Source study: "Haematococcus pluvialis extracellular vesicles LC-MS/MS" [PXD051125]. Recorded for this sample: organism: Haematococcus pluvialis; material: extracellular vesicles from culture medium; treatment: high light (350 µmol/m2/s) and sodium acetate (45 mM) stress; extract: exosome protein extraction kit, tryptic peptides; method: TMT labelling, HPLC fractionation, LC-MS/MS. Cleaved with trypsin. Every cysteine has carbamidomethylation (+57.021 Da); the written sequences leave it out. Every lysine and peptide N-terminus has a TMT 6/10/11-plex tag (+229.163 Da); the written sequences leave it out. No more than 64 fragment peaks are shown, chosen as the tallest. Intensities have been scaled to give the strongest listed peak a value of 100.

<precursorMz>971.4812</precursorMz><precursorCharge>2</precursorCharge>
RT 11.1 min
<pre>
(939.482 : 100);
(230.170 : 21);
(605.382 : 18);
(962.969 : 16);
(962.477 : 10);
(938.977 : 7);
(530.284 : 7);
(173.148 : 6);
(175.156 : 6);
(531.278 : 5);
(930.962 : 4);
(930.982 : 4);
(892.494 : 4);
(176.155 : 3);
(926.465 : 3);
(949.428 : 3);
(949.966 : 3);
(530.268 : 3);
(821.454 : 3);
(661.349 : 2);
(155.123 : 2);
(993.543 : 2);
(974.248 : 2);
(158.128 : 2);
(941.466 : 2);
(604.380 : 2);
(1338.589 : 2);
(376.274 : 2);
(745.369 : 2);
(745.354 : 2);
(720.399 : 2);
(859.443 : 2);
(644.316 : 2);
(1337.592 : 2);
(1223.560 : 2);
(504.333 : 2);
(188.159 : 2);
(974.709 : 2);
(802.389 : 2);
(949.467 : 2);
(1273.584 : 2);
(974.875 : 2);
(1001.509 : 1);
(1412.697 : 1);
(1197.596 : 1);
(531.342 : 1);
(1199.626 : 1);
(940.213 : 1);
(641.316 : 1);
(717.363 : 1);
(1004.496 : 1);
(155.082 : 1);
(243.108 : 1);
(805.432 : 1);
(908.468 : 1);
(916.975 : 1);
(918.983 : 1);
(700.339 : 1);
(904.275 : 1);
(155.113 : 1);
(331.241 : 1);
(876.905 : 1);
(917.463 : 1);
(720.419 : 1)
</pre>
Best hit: QGDNTGM(ox)TATDTQK (0.99)
Molecular formula: C72[13C]8H134N20[15N]2O31S | Calculated monoisotopic mass: 1940.9515 Da | Backbone bonds with an ion: 11 of 13 | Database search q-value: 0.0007
Labelled peaks: cleaved tag 230.170; y1 376.274; y2 504.333; b3 530.284; y3 605.382; y10-NH3²⁺ 641.316; b4 644.316; y4 720.399; b5 745.369; b6 802.389; y5 821.454; y6 892.494; precursor-CH4SO²⁺ 939.482; b7 949.428; precursor-H2O²⁺ 962.477; precursor-NH3²⁺ 962.969; y7 993.543; y9 1197.596; b11-CH4SO 1273.584; b11 1337.592; b11 M+1 1338.589; y11 1412.697